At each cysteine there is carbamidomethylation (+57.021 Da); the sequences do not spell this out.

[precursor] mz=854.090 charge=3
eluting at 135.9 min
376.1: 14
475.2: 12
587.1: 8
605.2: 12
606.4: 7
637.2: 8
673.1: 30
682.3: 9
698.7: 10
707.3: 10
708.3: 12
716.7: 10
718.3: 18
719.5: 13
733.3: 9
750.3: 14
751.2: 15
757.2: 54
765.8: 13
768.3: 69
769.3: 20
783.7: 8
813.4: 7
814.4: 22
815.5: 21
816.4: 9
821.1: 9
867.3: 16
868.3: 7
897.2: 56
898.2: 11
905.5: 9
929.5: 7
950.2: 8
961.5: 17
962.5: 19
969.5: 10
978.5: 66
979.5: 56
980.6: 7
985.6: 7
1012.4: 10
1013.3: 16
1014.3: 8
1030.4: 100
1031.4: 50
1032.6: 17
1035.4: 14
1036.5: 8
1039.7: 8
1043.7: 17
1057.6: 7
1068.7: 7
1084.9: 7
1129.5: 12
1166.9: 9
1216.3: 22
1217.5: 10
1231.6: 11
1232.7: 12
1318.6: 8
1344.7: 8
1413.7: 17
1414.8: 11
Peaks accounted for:
- 605.2: y5
- 768.3: y6
- 867.3: y7
- 1030.4: y8
- 1129.5: y9
- 376.1: b3
- 475.2: b4
- 718.3: b6
- 1035.4: b9
- 1231.6: b11
- 1344.7: b12
- 673.1: b12^2
- 716.7: b13^2
- 765.8: b14^2
- 897.2: b16^2
- 587.1: y5-H2O
- 750.3: y6-H2O
- 751.2: y6-NH3
- 1012.4: y8-H2O
- 813.4: b7-H2O
- 814.4: b7-NH3
- 961.5: b8-NH3
- 1413.7: b13-H2O
- 707.3: b13-H2O^2
- 969.5: b17-H2O^2
- 978.5: b17^2 or b8
- 769.3: y6 13C
- 868.3: y7 13C
- 1031.4: y8 13C
- 1036.5: b9 13C
- 1414.8: b13-H2O 13C
Peptide: DIFVNELFGPVLSVYVYEDDNL (prob. 0.99)
Modifications: none | Molecular formula: C120H174N24O38 | Calculated monoisotopic mass: 2559.2421 Da | Explained intensity: 61% | Backbone bonds with an ion: 11 of 21 | Protein match: Probable delta-1-pyrroline-5-carboxylate dehydrogenase (SPBC24C6.04, O74766) | Neutral mass: 2559.248 Da | Stretches of unproven order: D1-F3, N5-E6, L7-G9, P10-V11, E18-L22

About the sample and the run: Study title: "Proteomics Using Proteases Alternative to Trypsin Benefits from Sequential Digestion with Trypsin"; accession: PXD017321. The biological source of the sample is Schizosaccharomyces pombe OY26. Conditions of this sample: strain: oy26; material: whole cell lysate; extract: in-gel digest with AspN. Protease: Asp-N. The spectra come from LTQ Orbitrap Elite, and fragmentation was by CID. Fragment tolerance: 0.5 m/z.